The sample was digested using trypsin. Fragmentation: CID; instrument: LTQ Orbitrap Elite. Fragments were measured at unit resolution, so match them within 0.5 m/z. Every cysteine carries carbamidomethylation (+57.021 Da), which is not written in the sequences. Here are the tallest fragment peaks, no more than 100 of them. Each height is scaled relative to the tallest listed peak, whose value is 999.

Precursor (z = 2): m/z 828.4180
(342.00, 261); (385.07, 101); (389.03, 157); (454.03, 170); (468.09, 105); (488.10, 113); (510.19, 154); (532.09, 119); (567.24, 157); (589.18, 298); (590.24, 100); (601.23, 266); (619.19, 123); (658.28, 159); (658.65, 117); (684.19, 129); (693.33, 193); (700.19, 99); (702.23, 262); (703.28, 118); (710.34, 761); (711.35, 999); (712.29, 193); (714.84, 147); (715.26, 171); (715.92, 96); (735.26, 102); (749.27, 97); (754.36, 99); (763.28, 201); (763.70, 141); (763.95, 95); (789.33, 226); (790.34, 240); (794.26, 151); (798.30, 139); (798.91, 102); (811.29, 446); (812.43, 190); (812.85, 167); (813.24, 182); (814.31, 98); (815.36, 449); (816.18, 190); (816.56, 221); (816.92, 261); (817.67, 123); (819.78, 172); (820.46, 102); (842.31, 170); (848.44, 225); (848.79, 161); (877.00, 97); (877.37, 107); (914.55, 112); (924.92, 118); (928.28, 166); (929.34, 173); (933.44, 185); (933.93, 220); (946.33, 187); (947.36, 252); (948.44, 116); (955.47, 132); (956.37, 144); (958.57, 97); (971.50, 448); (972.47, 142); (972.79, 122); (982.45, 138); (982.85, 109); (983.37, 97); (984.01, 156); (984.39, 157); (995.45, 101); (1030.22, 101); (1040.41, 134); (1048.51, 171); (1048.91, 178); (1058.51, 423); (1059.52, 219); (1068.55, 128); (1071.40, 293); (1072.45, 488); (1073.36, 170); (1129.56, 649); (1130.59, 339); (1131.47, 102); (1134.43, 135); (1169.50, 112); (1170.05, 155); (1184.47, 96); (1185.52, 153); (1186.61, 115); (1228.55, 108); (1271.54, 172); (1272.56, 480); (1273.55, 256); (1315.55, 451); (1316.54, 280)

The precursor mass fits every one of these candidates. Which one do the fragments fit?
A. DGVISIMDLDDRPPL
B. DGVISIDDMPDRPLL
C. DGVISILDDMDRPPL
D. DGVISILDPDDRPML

B

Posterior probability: 99%
Peak annotations:
- 342.00: y3
- 385.07: b4
- 567.24: b6-H2O
- 700.19: b7
- 710.34: y6
- 815.36: b8
- 816.18: b8 isotope
- 928.28: b9-H2O
- 946.33: b9
- 956.37: y8
- 1071.40: y9
- 1184.47: y10
- 1271.54: y11